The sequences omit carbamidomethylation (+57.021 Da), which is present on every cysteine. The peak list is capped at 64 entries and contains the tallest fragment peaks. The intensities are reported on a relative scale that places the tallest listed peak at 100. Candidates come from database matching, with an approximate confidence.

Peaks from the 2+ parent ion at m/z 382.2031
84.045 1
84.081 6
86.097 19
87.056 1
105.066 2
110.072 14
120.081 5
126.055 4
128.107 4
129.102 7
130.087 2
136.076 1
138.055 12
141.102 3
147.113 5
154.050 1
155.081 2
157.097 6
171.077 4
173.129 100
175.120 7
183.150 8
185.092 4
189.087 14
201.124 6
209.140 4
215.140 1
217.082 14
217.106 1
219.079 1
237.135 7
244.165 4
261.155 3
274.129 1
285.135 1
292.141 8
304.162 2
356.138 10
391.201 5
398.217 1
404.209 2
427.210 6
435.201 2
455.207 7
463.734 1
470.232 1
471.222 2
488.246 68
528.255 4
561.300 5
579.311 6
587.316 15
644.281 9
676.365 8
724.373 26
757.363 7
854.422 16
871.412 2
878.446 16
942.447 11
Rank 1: SPSFTPK
Assignment confidence: 0.90
Could also be: none
Mods: none
Molecular formula: C35H54N8O11
Calculated monoisotopic mass: 762.3912 Da
Bond coverage: 4 of 6
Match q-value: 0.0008
Protein match: Polyphosphate kinase (ppk, A0A2A6XHT9)
Protein positions: 313-319
Protein's organism: Helicobacter pylori
Measured neutral mass: 762.392 Da
Fragment assignments:
84.045 1 unknown
84.081 6 immonium K-NH3
86.097 19 unknown
87.056 1 unknown
105.066 2 unknown
110.072 14 unknown
120.081 5 immonium F
126.055 4 unknown
128.107 4 unknown
129.102 7 y1-H2O
130.087 2 y1-NH3
136.076 1 unknown
138.055 12 unknown
141.102 3 unknown
147.113 5 y1
154.050 1 unknown
155.081 2 unknown
157.097 6 a2
171.077 4 unknown
173.129 100 unknown
175.120 7 unknown
183.150 8 unknown
185.092 4 b2
189.087 14 unknown
201.124 6 unknown
209.140 4 unknown
215.140 1 unknown
217.082 14 unknown
217.106 1 unknown
219.079 1 unknown
237.135 7 unknown
244.165 4 y2
261.155 3 unknown
274.129 1 unknown
285.135 1 unknown
292.141 8 unknown
304.162 2 unknown
356.138 10 unknown
391.201 5 unknown
398.217 1 unknown
404.209 2 unknown
427.210 6 unknown
435.201 2 unknown
455.207 7 unknown
463.734 1 unknown
470.232 1 unknown
471.222 2 unknown
488.246 68 unknown
528.255 4 unknown
561.300 5 y5-H2O
579.311 6 y5
587.316 15 unknown
644.281 9 unknown
676.365 8 y6
724.373 26 unknown
757.363 7 unknown
854.422 16 unknown
871.412 2 unknown
878.446 16 unknown
942.447 11 unknown
Another precursor seems to contribute: SIAM(+15.99)HVPSER [z=3] - y1 175.12, b2 201.12, y2 304.16, y4 488.25, y5 587.32, y6 724.37, y7 871.41, y8 942.45

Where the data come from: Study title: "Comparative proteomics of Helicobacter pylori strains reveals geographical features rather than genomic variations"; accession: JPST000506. Recorded for this sample: organism: Helicobacter pylori. Digested with trypsin.